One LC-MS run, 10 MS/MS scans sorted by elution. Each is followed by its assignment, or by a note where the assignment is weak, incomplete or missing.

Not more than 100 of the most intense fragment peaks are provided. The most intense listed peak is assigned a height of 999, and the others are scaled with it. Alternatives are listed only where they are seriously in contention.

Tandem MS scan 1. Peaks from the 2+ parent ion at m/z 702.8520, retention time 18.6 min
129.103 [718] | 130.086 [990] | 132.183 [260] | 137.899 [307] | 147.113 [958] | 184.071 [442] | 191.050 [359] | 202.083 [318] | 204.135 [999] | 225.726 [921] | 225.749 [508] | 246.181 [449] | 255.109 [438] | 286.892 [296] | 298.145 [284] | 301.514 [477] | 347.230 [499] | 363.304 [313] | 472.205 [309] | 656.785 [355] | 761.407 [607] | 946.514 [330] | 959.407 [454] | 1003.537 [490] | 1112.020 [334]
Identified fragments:
  147.113 y1
  246.181 y2
  347.230 y3
  761.407 y7
  946.514 y8
  1003.537 y9
  202.083 b3
  959.407 b10
  129.103 y1-H2O
  130.086 y1-NH3
  184.071 b3-H2O
  255.109 b4-H2O
Candidate: GGSAEGK[Carbamidomethyl]DAEVTVK
Conf.: medium

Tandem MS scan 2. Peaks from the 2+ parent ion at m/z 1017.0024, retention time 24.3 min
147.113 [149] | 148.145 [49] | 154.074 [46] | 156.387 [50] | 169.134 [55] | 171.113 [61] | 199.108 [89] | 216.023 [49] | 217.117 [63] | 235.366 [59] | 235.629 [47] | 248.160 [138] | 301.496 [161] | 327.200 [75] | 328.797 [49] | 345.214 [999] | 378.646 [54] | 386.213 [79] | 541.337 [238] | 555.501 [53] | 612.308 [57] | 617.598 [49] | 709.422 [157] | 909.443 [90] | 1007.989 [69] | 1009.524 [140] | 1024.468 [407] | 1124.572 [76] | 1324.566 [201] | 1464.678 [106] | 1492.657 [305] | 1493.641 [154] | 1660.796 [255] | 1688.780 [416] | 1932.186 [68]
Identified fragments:
  147.113 y1
  248.160 y2
  345.214 y3
  541.337 y5
  709.422 y7
  1009.524 y10
  1124.572 y11
  386.213 b4
  612.308 b6
  909.443 b9
  1024.468 b10
  1324.566 b13
  1492.657 b15
  1688.780 b17
  327.200 y3-H2O
  1660.796 a17
  1007.989 precursor-H2O++
  171.113 internal-PT-CO
  199.108 internal-PT
Candidate: GATRPEPAEN[Deamidated]GNEPAPVPTK
Conf.: fairly high
PTMs: deamidation on N10 | Precursor mass error: +2.0 ppm

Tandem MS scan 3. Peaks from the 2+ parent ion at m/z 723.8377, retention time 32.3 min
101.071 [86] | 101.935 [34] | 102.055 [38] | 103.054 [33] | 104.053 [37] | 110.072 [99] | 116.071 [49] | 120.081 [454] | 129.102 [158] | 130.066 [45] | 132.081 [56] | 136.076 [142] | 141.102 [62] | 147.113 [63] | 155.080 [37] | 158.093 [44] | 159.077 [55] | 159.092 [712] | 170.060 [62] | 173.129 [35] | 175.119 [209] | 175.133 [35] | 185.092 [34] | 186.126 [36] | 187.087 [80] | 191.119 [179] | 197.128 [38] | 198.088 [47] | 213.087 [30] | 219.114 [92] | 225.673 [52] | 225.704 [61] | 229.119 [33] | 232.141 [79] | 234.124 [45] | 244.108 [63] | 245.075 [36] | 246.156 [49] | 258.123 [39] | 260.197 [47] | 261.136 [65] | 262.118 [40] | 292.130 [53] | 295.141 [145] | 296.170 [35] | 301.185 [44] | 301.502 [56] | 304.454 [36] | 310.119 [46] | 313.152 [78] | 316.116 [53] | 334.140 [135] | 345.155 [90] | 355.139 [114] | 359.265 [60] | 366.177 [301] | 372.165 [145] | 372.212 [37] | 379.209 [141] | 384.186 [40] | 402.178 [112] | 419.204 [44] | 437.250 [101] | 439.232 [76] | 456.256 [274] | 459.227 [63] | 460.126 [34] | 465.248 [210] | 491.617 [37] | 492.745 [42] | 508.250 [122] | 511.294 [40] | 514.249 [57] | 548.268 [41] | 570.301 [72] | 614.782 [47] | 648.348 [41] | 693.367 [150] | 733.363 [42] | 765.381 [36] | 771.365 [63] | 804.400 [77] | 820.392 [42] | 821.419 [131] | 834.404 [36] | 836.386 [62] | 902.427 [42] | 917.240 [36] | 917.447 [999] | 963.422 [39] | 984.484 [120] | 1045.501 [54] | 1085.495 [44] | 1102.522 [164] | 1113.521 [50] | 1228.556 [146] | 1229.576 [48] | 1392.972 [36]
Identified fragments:
  175.119 y1
  232.141 y2
  379.209 y3
  508.250 y4
  693.367 y5
  821.419 y6
  984.484 y7
  492.745 y7++
  1113.521 y8
  1228.556 y9
  614.782 y9++
  219.114 b2
  334.140 b3
  158.093 y1-NH3
  804.400 y6-NH3
  548.268 y8-H2O++
  191.119 a2
  316.116 internal-ADE
  101.071 imm. Q
  102.055 imm. E
  120.081 imm. F
  136.076 imm. Y
Candidate: FADEYQK[Carbamidomethyl]EFGR
Conf.: medium

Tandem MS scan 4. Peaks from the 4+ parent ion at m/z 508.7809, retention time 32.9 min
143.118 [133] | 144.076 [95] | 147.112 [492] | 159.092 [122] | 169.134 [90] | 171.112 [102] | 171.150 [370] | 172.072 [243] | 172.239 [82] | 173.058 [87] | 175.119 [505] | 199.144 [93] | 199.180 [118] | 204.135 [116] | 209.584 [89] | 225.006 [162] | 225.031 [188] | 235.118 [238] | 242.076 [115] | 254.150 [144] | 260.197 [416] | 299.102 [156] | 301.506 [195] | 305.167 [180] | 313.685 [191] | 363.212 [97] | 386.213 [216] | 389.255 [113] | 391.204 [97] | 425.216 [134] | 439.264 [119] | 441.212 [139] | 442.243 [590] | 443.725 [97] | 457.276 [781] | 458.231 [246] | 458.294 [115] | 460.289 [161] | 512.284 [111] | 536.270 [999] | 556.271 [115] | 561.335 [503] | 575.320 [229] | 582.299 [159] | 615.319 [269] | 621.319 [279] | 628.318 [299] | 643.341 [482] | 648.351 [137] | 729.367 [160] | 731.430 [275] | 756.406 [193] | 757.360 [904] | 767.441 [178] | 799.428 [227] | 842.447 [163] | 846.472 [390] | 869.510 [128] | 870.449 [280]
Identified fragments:
  175.119 y1
  615.319 y5
  386.213 y6++
  443.725 y7++
  536.270 y10++
  621.319 y12++
  799.428 y16++
  199.144 b2
  846.472 b9
  171.150 a2
Candidate: VVPHGVSLGLGGADRPSQQR isolated at M+2
Conf.: fairly high
PTMs: none

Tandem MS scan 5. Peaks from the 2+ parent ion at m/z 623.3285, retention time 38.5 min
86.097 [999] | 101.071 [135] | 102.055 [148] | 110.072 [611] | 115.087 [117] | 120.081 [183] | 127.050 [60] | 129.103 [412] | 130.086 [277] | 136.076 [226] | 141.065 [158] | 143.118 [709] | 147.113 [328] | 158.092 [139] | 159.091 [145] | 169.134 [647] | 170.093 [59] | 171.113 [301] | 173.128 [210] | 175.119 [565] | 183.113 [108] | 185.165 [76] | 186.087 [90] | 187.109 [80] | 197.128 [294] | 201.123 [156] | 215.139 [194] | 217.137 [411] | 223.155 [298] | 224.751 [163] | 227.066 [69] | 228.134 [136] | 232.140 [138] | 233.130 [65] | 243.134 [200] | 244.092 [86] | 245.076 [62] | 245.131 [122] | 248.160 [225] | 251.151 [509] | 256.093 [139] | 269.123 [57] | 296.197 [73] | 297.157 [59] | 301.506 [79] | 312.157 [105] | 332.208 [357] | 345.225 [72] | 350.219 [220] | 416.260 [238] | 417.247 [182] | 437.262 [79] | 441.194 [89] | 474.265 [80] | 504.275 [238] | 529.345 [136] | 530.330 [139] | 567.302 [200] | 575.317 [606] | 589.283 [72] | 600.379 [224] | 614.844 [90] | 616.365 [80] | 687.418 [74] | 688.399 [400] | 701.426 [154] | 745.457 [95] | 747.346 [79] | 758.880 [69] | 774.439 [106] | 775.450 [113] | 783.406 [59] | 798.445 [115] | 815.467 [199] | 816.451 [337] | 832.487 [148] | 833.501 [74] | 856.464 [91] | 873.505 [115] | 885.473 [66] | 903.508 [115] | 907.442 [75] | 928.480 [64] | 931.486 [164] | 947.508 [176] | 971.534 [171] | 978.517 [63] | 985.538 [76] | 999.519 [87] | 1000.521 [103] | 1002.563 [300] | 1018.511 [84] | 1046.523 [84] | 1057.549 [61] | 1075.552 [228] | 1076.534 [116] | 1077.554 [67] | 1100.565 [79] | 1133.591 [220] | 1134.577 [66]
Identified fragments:
  175.119 y1
  417.247 y3
  504.275 y4
  575.317 y5
  688.399 y6
  816.451 y7
  931.486 y8
  1018.511 y9
  1075.552 y10
  171.113 b2
  228.134 b3
  158.092 y1-NH3
  798.445 y7-H2O
  1000.521 y9-H2O
  297.157 b4-H2O
  143.118 a2
  86.097 imm. L/I
  101.071 imm. Q
  102.055 imm. E
Candidate: GLGSN[Deamidated]QIASLER
Conf.: high
PTMs: deamidation on N5 | Precursor mass error: +5.1 ppm | From protein: Integration host factor (OGH68_06040, A0ABY6I266)

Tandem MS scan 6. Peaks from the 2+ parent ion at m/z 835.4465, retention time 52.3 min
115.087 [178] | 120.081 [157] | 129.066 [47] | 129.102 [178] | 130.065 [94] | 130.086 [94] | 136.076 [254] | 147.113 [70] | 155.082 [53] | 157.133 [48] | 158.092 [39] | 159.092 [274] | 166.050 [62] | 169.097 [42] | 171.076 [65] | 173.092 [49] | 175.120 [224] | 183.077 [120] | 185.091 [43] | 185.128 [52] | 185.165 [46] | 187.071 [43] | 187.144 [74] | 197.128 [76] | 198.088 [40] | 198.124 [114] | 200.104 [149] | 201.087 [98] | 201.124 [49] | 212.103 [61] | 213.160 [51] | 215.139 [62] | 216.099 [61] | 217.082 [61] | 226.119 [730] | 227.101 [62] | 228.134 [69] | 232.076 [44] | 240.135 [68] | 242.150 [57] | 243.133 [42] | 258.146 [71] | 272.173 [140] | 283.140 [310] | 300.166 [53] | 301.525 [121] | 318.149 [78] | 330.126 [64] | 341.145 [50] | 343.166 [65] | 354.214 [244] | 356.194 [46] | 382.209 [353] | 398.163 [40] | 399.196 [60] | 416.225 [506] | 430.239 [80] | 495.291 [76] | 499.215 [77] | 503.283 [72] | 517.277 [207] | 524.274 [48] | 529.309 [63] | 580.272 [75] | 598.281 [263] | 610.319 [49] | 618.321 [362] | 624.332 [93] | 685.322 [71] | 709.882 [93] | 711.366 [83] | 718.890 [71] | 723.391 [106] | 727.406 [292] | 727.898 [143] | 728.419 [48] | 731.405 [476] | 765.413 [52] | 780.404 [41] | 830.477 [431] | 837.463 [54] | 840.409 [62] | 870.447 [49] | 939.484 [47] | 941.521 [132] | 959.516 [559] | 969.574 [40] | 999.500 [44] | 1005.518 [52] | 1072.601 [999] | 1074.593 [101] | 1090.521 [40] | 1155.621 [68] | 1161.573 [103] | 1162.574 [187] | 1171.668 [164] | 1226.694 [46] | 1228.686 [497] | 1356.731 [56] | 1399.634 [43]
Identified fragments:
  175.120 y1
  430.239 y4
  529.309 y5
  969.574 y9
  1155.621 y11
  1226.694 y12
  201.087 b2
  330.126 b3
  158.092 y1-NH3
  183.077 b2-H2O
  173.092 a2
Candidate: AEELADADLVIVPGTR isolated at M+1
Conf.: low

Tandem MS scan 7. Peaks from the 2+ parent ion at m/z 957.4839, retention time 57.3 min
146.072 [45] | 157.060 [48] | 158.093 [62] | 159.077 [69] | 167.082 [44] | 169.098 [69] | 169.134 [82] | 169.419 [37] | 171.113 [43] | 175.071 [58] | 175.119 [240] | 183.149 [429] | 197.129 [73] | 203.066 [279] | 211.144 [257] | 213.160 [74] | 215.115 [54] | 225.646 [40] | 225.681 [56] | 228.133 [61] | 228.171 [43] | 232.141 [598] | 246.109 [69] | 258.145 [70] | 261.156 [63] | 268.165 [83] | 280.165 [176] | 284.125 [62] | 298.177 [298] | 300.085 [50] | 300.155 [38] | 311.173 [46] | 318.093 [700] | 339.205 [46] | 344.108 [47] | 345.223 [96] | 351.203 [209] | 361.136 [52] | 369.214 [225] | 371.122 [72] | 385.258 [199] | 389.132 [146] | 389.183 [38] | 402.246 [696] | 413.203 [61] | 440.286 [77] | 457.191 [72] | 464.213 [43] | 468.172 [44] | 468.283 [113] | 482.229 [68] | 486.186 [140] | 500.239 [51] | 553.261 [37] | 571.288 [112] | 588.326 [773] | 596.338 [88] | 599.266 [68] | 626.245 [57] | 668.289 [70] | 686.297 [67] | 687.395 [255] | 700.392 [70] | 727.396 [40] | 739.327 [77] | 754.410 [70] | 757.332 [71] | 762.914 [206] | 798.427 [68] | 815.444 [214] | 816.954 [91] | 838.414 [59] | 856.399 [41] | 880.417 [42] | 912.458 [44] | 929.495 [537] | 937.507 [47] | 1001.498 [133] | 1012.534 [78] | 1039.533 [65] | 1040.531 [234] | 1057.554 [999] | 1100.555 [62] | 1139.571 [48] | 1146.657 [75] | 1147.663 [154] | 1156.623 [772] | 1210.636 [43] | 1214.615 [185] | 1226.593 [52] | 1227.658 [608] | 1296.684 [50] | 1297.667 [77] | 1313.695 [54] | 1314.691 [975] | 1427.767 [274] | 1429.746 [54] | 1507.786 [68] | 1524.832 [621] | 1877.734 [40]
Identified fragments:
  175.119 y1
  232.141 y2
  345.223 y3
  402.246 y4
  588.326 y5
  687.395 y6
  815.444 y7
  929.495 y8
  1057.554 y9
  1156.623 y10
  1227.658 y11
  1314.691 y12
  1427.767 y13
  1524.832 y14
  762.914 y14++
  798.427 y15++
  203.066 b2
  318.093 b3
  389.132 b4
  486.186 b5
  599.266 b6
  686.297 b7
  757.332 b8
  856.399 b9
  158.093 y1-NH3
  215.115 y2-NH3
  912.458 y8-NH3
  1040.531 y9-NH3
  1210.636 y11-NH3
  1296.684 y12-H2O
  1297.667 y12-NH3
  1507.786 y14-NH3
  754.410 y14-NH3++
  300.085 b3-H2O
  371.122 b4-H2O
  468.172 b5-H2O
  668.289 b7-H2O
  739.327 b8-H2O
  175.071 a2
  361.136 a4
  159.077 internal-SA
  169.098 internal-AP
  171.113 internal-AV
  183.149 internal-PL-CO
  211.144 internal-PL
  228.133 internal-VQ
  258.145 internal-SAV
  280.165 internal-PLS-H2O
  284.125 internal-DAP
  298.177 internal-PLS
  369.214 internal-APLS
  468.283 internal-PLSAV
  596.338 internal-PLSAVQ
Candidate: SDDAPLSAVQNQVWGLGR isolated at M+1
Conf.: high
PTMs: none

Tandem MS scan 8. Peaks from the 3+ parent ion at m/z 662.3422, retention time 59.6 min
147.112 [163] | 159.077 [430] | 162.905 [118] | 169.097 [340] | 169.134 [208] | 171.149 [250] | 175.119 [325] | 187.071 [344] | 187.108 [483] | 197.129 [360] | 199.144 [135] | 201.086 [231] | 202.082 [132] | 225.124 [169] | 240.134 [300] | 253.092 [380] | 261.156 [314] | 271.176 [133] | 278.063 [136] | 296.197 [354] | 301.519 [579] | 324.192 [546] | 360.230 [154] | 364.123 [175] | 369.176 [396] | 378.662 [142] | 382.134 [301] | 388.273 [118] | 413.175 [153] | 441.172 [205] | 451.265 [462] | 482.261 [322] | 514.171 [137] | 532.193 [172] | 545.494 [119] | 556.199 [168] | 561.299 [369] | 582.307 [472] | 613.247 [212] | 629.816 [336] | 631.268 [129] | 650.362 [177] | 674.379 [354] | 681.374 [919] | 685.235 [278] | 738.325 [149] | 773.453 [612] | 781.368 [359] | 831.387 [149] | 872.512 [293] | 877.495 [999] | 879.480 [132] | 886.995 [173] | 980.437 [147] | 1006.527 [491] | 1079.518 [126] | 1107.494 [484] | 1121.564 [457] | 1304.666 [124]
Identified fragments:
  147.112 y1
  261.156 y2
  360.230 y3
  561.299 y5
  674.379 y6
  773.453 y7
  872.512 y8
  187.071 b2
  532.193 b5
  631.268 b6
  514.171 b5-H2O
  613.247 b6-H2O
  159.077 a2
  240.134 internal-PAA
  369.176 internal-PAAE
  482.261 internal-PAAEL
Candidate: DAEDTVPAAELVVLSNVNK isolated at M+1
Conf.: fairly high
PTMs: none

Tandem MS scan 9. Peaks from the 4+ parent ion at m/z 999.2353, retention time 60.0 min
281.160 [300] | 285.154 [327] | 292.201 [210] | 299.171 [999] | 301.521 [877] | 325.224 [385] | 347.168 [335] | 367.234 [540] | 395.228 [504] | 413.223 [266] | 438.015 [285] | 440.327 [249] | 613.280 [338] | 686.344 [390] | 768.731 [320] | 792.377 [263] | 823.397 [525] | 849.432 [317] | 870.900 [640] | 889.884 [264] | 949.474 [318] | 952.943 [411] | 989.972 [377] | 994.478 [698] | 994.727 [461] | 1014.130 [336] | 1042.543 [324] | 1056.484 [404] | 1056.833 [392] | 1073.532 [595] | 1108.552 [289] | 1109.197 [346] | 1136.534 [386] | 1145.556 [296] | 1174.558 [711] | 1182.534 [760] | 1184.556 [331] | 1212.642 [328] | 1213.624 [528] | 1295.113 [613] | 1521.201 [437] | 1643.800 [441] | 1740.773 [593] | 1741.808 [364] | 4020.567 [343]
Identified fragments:
  347.168 y3
  823.397 y7
  1073.532 y9
  870.900 y16++
  1182.534 y21++
  1295.113 y23++
  1056.484 y28+++
  299.171 b3
  281.160 b3-H2O
  395.228 b4-NH3
  1108.552 b11-NH3
  994.478 precursor-NH3++++
  285.154 internal-QGV
  994.727 precursor-NH3++++ isotope
Candidate: QVALEQGVQATFMPKPFSEYPGSGMHTHLSLFEGDR isolated at M+2
Conf.: low

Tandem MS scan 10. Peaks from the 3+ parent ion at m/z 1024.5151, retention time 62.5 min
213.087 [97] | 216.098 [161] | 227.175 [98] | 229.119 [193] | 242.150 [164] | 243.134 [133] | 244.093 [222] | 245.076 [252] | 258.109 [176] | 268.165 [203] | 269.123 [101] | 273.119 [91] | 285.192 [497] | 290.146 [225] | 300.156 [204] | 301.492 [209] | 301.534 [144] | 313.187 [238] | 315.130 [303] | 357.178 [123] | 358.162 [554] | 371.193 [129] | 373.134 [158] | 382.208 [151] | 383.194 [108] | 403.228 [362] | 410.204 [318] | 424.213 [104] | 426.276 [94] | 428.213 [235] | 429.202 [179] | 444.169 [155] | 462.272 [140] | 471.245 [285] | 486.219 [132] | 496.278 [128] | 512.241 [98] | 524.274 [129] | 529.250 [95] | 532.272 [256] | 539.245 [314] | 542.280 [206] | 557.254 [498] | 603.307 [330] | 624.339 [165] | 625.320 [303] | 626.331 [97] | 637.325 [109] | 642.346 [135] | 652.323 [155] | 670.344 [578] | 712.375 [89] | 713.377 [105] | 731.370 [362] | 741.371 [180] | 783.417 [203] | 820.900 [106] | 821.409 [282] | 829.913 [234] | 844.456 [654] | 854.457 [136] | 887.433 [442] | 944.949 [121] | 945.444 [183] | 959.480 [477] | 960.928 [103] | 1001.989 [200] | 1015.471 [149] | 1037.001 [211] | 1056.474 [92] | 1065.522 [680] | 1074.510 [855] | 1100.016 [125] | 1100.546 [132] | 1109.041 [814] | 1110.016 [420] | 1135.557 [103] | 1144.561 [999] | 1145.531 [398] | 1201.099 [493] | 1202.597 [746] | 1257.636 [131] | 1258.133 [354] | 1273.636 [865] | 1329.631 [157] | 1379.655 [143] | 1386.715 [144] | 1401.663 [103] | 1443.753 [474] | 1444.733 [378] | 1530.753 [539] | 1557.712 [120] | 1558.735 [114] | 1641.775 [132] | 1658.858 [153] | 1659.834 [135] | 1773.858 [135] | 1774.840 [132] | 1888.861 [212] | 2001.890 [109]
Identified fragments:
  290.146 y2
  403.228 y3
  532.272 y4
  603.307 y5
  731.370 y6
  844.456 y7
  959.480 y8
  1074.510 y9
  1202.597 y10
  1273.636 y11
  637.325 y11++
  1386.715 y12
  1443.753 y13
  1530.753 y14
  1658.858 y15
  829.913 y15++
  1773.858 y16
  887.433 y16++
  1888.861 y17
  944.949 y17++
  1037.001 y19++
  1065.522 y20++
  1109.041 y21++
  1144.561 y22++
  1201.099 y23++
  1257.636 y24++
  1379.655 y26++
  313.187 b4
  428.213 b5
  557.254 b6
  670.344 b7
  783.417 b8
  854.457 b9
  273.119 y2-NH3
  357.178 y6-H2O++
  471.245 y8-H2O++
  529.250 y9-NH3++
  713.377 y13-H2O++
  820.900 y15-H2O++
  821.409 y15-NH3++
  1100.016 y21-H2O++
  1135.557 y22-H2O++
  410.204 b5-H2O
  539.245 b6-H2O
  652.323 b7-H2O
  285.192 a4
  642.346 a7
  216.098 internal-QS
  227.175 internal-LL
  229.119 internal-ID
  242.150 internal-IQ
  243.134 internal-EL
  244.093 internal-DQ
  245.076 internal-DE
  300.156 internal-AID
  358.162 internal-IDE
  945.444 y17++ isotope
  1258.133 y24++ isotope
Candidate: AGAIDELLASGALDDQSGLAKDDIQAELDR isolated at M+1
Conf.: high
PTMs: none | From protein: PspA/IM30 family protein (OGH68_09520, A0ABY6I4D9)

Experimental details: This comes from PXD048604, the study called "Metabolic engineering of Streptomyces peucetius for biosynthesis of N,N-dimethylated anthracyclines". The sample was obtained from Streptomyces peucetius subsp. caesius. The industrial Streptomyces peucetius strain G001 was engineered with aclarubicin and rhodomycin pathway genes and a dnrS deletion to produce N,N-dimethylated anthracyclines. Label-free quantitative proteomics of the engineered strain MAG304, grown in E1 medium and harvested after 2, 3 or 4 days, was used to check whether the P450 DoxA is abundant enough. Proteins were digested with trypsin. Instrument = Q Exactive HF; fragmentation = HCD.